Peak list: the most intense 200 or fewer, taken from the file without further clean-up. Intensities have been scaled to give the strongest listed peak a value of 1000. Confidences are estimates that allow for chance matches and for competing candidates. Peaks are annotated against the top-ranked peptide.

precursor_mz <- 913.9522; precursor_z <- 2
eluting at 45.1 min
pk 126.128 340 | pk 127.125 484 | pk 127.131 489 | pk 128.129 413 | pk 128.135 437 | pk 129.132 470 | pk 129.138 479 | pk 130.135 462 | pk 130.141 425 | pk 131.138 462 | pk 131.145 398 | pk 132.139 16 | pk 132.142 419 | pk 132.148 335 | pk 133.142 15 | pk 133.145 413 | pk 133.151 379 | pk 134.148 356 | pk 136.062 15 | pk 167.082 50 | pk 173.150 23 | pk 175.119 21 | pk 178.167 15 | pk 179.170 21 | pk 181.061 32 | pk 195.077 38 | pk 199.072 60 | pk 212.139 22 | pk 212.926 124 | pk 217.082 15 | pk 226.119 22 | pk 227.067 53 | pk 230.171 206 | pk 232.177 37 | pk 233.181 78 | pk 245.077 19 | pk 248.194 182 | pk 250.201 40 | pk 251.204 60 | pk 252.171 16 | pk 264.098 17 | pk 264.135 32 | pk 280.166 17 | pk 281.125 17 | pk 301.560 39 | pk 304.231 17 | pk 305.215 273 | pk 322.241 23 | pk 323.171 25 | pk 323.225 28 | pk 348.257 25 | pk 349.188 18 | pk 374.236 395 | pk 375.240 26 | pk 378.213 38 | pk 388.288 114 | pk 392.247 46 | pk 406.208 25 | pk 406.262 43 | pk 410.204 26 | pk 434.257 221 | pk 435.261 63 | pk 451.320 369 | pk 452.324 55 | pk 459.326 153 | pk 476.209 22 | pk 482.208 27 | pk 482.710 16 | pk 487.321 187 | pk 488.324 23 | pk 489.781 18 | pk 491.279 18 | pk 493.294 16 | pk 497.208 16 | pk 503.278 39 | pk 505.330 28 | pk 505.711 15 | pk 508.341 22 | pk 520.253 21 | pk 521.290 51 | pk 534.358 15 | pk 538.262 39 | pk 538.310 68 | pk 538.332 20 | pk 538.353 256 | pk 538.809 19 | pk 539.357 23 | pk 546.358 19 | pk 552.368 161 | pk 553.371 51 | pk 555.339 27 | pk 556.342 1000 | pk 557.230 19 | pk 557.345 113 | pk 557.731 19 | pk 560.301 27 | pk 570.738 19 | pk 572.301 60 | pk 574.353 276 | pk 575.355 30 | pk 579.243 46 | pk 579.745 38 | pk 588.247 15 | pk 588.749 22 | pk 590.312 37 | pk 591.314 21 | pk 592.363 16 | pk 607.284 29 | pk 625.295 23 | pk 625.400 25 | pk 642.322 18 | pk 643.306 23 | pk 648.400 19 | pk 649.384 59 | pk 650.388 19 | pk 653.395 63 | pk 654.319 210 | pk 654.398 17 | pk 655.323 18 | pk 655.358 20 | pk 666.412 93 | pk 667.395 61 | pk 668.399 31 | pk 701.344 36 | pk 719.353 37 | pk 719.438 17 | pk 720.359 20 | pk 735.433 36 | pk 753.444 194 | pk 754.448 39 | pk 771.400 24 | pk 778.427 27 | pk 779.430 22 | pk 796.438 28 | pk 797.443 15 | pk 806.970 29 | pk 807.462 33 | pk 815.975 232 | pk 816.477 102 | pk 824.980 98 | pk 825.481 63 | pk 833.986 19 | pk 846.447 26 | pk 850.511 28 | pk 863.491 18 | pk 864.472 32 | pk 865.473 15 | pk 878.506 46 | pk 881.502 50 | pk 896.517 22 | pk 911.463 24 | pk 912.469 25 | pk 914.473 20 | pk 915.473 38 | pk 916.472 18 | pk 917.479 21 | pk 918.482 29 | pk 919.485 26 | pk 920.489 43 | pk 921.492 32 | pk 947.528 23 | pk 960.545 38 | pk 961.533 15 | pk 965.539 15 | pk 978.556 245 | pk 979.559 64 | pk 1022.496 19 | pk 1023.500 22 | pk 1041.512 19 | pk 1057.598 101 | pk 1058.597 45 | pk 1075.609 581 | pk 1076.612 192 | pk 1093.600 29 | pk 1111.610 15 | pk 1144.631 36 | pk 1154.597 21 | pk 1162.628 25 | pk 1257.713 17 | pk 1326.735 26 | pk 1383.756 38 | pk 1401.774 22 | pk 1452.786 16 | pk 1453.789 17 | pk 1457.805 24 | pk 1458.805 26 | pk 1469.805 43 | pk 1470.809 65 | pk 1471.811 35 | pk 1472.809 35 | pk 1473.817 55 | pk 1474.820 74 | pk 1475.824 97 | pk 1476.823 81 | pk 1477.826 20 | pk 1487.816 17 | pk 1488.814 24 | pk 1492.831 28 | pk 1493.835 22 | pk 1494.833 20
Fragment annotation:
y1	451.320
y2	538.353
y3	666.412
y4	753.444
y5	881.502
y6	978.556
y6^2	489.781
y7	1075.609
y7^2	538.310
y3-H2O	648.400
y3-NH3	649.384
y4-H2O	735.433
y5-H2O	863.491
y5-NH3	864.472
y6-H2O	960.545
y6-NH3	961.533
y7-H2O	1057.598
y8-H3PO4	1144.631
y9-H3PO4	1257.713
b2-H3PO4	487.321
b3-H3PO4	654.319
int PPQ	323.171
int PPQS	410.204
int PPQSQ	538.262
int PPQSQS	625.295
whole tag	305.215
tag reporter	126.128
tag reporter	127.125
tag reporter	127.131
tag reporter	128.129
tag reporter	128.135
tag reporter	129.132
tag reporter	129.138
tag reporter	130.135
tag reporter	130.141
tag reporter	131.138
tag reporter	131.145
tag reporter	132.139
tag reporter	132.142
tag reporter	132.148
tag reporter	133.142
tag reporter	133.145
tag reporter	133.151
tag reporter	134.148
y1 M+1	452.324
b2-H3PO4 M+1	488.324
y7^2 M+1	538.809
y2 M+1	539.357
y3-NH3 M+1	650.388
b3-H3PO4 M+1	655.323
y4 M+1	754.448
y5-NH3 M+1	865.473
y6 M+1	979.559
y7-H2O M+1	1058.597
y7 M+1	1076.612
Candidate sequences:
1. [+304.2071]-S[+79.9663]LS[+79.9663]PPQSQSK[+304.2071]: firm
Chemical formula: C60[13C]14H127N15[15N]4O29P2
Calculated monoisotopic mass: 1825.8873 Da
Error: +1.4 ppm
Matched intensity: 59%
Taxon: Mus musculus
Order not shown by the fragments: S1-S3

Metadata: The sample derives from Mus musculus. Digested with trypsin. For these measurements the instrument was Q Exactive HF and fragmentation was done by HCD.